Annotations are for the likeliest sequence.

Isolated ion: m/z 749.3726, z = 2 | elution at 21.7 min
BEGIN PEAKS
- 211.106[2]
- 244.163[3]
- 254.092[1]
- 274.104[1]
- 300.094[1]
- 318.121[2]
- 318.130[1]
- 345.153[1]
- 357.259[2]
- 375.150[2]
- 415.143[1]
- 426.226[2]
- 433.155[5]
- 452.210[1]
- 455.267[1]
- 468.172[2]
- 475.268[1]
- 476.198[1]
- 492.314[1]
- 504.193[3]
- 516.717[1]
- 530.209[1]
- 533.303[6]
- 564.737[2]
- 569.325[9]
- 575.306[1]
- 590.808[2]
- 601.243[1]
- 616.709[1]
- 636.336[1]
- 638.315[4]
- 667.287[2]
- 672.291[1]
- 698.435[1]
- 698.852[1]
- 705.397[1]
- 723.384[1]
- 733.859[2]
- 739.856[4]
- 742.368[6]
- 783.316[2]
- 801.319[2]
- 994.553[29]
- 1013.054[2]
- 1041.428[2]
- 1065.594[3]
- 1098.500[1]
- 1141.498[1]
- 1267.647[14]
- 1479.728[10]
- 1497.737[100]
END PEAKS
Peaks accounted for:
m/z 244.163: y2
m/z 274.104: internal SDA
m/z 318.130: b3
m/z 415.143: b4-H2O
m/z 433.155: b4
m/z 476.198: a5
m/z 504.193: b5
m/z 533.303: y10++
m/z 569.325: y5
m/z 590.808: y11++
m/z 601.243: b6
m/z 638.315: internal PAEKPD
m/z 672.291: b7
m/z 698.852: y13++
m/z 783.316: b8-H2O
m/z 801.319: b8
m/z 994.553: y9
m/z 1065.594: y10
m/z 1141.498: b11
m/z 1267.647: y12
m/z 1497.737: prec
Ranking:
#1 TESDAPAEKPDLPK, 0.99
Monoisotopic mass: 1496.7359 Da | Precursor error: -3.5 ppm | Explained intensity: 77% | Cleavages seen: 11 of 13 | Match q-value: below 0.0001 | Source protein: Basic proline-rich protein (LOC113046465, A0A6P6JTS6) | Protein positions: 296-309 | Residues whose order the peaks leave open: P10-D11, P13-K14

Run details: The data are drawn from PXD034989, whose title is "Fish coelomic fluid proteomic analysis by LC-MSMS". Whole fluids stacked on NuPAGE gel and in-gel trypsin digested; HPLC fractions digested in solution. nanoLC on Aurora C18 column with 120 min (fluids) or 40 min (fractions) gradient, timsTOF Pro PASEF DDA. Cleavage enzyme: trypsin. The data come from timsTOF Pro.